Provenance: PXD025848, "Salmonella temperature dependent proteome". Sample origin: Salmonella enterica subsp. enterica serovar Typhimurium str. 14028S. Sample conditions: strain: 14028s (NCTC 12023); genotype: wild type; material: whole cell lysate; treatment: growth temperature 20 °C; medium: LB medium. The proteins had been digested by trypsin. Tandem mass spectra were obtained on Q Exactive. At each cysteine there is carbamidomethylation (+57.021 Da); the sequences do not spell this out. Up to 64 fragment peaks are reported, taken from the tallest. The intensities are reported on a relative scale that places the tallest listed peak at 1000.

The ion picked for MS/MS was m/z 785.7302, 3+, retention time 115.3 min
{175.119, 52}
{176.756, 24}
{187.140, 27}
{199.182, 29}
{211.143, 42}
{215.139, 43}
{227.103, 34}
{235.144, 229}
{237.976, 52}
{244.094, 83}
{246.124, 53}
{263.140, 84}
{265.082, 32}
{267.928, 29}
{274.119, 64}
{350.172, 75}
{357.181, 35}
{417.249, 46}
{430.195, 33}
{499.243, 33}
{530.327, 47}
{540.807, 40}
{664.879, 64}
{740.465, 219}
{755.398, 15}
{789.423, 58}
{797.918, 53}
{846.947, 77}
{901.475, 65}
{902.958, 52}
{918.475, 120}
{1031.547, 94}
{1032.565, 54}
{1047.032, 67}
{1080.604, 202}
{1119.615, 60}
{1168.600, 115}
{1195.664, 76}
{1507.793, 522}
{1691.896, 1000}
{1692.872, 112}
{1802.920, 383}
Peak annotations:
y1 175.119
y6 789.423
y7 918.475
y8 1031.547
y9 1168.600
y12 1507.793
y13^2 797.918
y14 1691.896
y17^2 1047.032
b2 263.140
b3 350.172
y15-NH3 1802.920
y15-H2O^2 901.475
a2 235.144
internal-PL 211.143
internal-SW-CO 246.124
internal-SW 274.119
Best hit: YVSWQPSPLEHIEMLEQLR
Estimated confidence: 99%
Modified residues: none; Chemical formula: C107H163N27O31S; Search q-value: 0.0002; Order not shown by the fragments: Y1-V2, W4-Q5, P8-E10, M14-L18
Another precursor seems to contribute: AGDIAAAIGLKDVTTGDTLCDPENPIILER (4+), giving b3 244.094, b4 357.181, y3 417.249, y4 530.327, y6 740.465, y9 1080.604, b13 1195.664